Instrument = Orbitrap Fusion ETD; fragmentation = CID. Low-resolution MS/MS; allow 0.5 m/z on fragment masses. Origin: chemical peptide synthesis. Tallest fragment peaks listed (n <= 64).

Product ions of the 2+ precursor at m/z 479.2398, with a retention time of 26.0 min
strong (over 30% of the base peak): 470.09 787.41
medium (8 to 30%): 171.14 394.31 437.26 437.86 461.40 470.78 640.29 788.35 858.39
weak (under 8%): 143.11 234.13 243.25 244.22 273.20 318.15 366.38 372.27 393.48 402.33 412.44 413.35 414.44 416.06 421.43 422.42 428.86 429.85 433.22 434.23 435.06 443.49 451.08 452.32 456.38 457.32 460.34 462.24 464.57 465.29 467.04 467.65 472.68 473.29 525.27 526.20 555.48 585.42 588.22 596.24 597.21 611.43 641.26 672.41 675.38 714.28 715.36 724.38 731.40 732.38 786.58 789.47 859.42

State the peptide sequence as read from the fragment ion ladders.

From precursor m/z 479.2398 and charge 2+, the neutral mass comes to 956.465 Da.

y-ion ladder, read starting at the C-terminus, from H2O plus a proton (19.018):
y2 234.13: +215.11 = perhaps K/Q + S, or N + T (order unknown)
y4 525.27: +291.14 = perhaps C(+57.02) + M, or K/Q + Y (order unknown)
y5 640.29: +115.02 = D
y6 787.41: +147.12 = F
y7 858.39: +70.98 = A
From the end of the y ladder to the whole peptide (MH+): 99.08 = V

The b-ion series, read from the N-terminus, with a start of 1.007 (one proton):
b2 171.14: +170.13 = perhaps A + V, or G + L/I (order unknown)
b3 318.15: +147.01 = F
b4 433.22: +115.07 = D
b5 596.24: +163.02 = Y
b6 724.38: +128.14 = K/Q
Subtract the last b ion from the whole peptide (MH+, less water): 215.08 = perhaps K/Q + S, or N + T (order unknown)

Combined: VAFDY(K/Q)(215.11 Da). These steps give only the mass of each gap.

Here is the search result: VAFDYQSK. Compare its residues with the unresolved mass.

215.11: SK, 215.127 by calculation
Total: 956.460 Da calculated, 956.465 Da from the precursor.

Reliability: 0.99
Peak assignments: 143.11 -> a2, 171.14 -> b2, 234.13 -> y2, 318.15 -> b3, 394.31 -> y6 2+, 433.22 -> b4, 470.09 -> precursor-H2O 2+, 525.27 -> y4, 526.20 -> y4 13C, 596.24 -> b5, 640.29 -> y5, 641.26 -> y5 13C, 724.38 -> b6, 787.41 -> y6, 788.35 -> y6 13C, 858.39 -> y7, 859.42 -> y7 13C